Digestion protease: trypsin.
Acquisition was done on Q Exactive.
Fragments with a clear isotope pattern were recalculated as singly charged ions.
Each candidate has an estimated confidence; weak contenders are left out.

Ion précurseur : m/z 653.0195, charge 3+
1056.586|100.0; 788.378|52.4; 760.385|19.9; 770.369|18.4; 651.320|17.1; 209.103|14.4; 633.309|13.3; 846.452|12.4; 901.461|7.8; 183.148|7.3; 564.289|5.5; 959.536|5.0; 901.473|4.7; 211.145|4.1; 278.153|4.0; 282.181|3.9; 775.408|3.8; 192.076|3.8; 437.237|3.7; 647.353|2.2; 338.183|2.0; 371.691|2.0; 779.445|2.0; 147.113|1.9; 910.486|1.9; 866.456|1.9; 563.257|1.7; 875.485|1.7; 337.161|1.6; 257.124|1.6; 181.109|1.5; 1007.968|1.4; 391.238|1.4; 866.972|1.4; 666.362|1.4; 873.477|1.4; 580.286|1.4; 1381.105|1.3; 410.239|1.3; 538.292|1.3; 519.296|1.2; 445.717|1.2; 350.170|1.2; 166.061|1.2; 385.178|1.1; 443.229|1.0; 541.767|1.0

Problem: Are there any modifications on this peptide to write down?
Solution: No, none.

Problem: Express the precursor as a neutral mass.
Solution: Applying (m/z − 1.00728) × 3 yields 1956.037 Da.

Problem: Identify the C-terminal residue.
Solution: Lysine, K.

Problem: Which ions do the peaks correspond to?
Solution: y1 +K 147.113, y2 +M 278.153, y3 +L 391.238, y4 +Q 519.296, y5 +Q 647.353, y6 +Q 775.408, y7 +A 846.452, y8 +L 959.536, y9 +P 1056.586, b2 +AH 209.103, b3 +Q 337.161, b5 +NL 564.289, b6 +S 651.320, b7 +H 788.378, b8 +I 901.461, y15-NH3++ 866.456, b6-H2O 633.309, b7-H2O 770.369, a2 181.109, a7 760.385, int(IP-CO) 183.148, int(IP) 211.145, int(QQ) 257.124, int(PLA) 282.181, int(LSH) 338.183, int(PLAQ) 410.239

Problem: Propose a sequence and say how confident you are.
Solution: AHQNLSHIPLAQQQLMK
Probability correct: 0.99

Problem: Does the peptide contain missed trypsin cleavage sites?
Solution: None present.

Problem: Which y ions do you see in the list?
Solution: y1, y2, y3, y4, y5, y6, y7, y8 and y9.

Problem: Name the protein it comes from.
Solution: Isoform 2 of Ribonucleoprotein PTB-binding 2 (RAVER2, Q9HCJ3-2), residues 395 to 411.

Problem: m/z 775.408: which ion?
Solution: At m/z 775.408: y6, corresponding to the last 6 residues (QQQLMK), charge 1+.